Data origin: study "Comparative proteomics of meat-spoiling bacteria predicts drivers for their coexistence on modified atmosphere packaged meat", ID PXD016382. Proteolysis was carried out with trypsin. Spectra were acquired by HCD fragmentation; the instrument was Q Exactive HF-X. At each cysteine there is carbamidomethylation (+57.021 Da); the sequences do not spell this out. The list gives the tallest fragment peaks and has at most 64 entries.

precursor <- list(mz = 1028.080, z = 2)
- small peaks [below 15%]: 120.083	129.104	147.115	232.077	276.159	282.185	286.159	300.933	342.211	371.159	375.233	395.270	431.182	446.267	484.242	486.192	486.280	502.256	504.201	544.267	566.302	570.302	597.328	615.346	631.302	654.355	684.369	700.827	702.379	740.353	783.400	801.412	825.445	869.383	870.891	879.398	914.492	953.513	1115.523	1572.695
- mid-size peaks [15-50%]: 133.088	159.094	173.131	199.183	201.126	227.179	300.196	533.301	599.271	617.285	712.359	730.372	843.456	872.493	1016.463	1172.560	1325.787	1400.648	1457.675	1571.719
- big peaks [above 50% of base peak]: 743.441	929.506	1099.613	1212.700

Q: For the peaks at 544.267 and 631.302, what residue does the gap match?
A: Delta = 87.035; match: serine (S) (residue mass 87.032).

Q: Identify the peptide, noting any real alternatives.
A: ILDSDSVILAVGEPISAVEK
ID confidence: very strong

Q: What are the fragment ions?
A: [(147.115, "y1+"), (276.159, "y2+"), (375.233, "y3+"), (446.267, "y4+"), (533.301, "y5+"), (743.441, "y7+"), (929.506, "y9+"), (1099.613, "y11+"), (1212.700, "y12+"), (1325.787, "y13+"), (227.179, "b2+"), (544.267, "b5+"), (631.302, "b6+"), (730.372, "b7+"), (843.456, "b8+"), (129.104, "y1-H2O+"), (712.359, "b7-H2O+"), (825.445, "b8-H2O+"), (199.183, "a2+"), (702.379, "a7+"), (173.131, "IS-CO internal"), (201.126, "IS internal"), (282.185, "SVI-H2O internal"), (300.196, "SVI internal"), (431.182, "LDSD internal"), (597.328, "PISAVE internal")]

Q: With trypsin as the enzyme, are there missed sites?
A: No missed cleavages.

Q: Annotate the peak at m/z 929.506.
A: The peak at m/z 929.506 is y9+: the last 9 residues (GEPISAVEK), charge 1+.

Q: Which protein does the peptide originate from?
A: Probable manganese-dependent inorganic pyrophosphatase (ppaC, A0AAW8RHB5, Carnobacterium divergens), residues 253 to 272.